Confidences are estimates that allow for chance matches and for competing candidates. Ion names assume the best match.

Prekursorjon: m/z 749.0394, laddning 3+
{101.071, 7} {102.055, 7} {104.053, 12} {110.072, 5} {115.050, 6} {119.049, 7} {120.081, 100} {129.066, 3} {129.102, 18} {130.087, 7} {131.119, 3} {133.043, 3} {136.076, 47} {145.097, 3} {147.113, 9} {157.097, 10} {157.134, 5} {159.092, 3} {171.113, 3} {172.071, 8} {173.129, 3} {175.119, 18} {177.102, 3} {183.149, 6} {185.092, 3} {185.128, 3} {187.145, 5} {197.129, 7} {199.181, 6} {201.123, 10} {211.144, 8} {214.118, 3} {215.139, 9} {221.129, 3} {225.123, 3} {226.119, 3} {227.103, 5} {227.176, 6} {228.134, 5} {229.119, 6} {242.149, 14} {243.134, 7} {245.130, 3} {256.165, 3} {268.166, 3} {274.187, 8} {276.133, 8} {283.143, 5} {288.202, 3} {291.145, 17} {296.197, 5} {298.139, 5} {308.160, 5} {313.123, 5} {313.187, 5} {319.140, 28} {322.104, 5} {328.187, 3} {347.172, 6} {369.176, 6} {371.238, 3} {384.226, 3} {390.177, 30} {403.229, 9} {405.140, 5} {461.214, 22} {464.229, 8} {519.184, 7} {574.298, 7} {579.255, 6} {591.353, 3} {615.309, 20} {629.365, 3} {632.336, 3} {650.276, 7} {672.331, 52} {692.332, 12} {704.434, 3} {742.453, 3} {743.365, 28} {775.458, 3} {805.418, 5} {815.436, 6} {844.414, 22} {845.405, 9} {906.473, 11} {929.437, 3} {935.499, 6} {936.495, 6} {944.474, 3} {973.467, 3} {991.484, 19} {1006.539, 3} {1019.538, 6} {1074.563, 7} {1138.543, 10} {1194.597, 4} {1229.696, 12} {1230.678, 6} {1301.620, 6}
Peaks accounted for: 175.119 -> y1 | 274.187 -> y2 | 403.229 -> y3 | 615.309 -> y5 | 308.160 -> y5(2+) | 672.331 -> y6 | 743.365 -> y7 | 844.414 -> y8 | 991.484 -> y9 | 1138.543 -> y10 | 1301.620 -> y11 | 115.050 -> b1 | 172.071 -> b2 | 319.140 -> b3 | 390.177 -> b4 | 461.214 -> b5 | 574.298 -> b6 | 815.436 -> b8 | 944.474 -> b9 | 973.467 -> y9-18 | 291.145 -> a3 | 129.066 -> int AG | 157.134 -> int AL-28 | 185.128 -> int AL | 201.123 -> int EV-28 | 215.139 -> int LE-28 | 225.123 -> int LE-18 | 226.119 -> int AGP | 229.119 -> int EV | 242.149 -> int LQ | 243.134 -> int LE | 256.165 -> int AAL | 276.133 -> int GFA | 313.187 -> int ALQ | 347.172 -> int GFAA | 384.226 -> int AALQ | 101.071 -> Imm-Q | 102.055 -> Imm-E | 120.081 -> Imm-F | 136.076 -> Imm-Y
Possible identities: {"[Carbamyl]-AGFAALQLEYFFTAGPDEVR": 0.99}
Chemical formula: C104H149N25O31
Calculated mass: 2244.0851 Da
Explained intensity: 64%
Bond coverage: 17 of 19
Protein match: Obg-like ATPase 1 (OLA1, Q9NTK5)
Position in protein: 298-317
Protein's organism: Homo sapiens
Precursor neutral mass: 2244.096 Da

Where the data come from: The sample was sourced from Homo sapiens. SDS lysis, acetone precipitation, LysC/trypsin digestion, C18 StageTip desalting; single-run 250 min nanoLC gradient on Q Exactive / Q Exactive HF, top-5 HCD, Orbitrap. The sample: material: cell line; strain: SNU119. Proteins were subjected to digestion with trypsin. The experiment used HCD for fragmentation.